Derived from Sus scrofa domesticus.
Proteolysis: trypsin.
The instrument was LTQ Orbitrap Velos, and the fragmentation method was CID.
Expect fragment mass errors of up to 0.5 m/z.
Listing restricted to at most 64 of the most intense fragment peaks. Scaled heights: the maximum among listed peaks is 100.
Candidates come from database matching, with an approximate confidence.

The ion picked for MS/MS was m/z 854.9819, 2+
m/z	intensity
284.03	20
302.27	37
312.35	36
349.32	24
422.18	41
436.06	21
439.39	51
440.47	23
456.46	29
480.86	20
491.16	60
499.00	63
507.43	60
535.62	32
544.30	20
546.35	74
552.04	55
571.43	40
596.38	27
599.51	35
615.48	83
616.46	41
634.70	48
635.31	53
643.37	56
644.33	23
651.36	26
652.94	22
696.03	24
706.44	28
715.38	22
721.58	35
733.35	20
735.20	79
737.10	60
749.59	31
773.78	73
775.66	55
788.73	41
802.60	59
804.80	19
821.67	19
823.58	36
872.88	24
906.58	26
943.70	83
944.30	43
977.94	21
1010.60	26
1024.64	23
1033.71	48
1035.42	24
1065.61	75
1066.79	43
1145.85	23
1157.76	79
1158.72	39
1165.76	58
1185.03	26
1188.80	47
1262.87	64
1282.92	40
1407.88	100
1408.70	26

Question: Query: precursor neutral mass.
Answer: Take the m/z, subtract 1.00728, multiply what remains by 2, and you get 1707.949 Da.

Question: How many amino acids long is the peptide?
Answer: Peptide length = 17 residues.

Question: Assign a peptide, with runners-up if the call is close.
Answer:
  GGPNIITLADIVKDPVS (0.90)

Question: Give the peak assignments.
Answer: y3 (302.27); b5 (439.39); y9 (943.70); b11 (1065.61); b11 13C (1066.79); y11 (1157.76); y11 13C (1158.72); b14 (1407.88); b14 13C (1408.70)

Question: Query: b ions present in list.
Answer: b5, b11 and b14.

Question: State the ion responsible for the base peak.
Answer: At m/z 1407.88: b14, corresponding to the first 14 residues (GGPNIITLADIVKD), charge 1+.

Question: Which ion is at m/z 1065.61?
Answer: Assignment for m/z 1065.61: b11, i.e. the first 11 residues (GGPNIITLADI), charge 1+.

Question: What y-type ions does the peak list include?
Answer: y3, y9 and y11.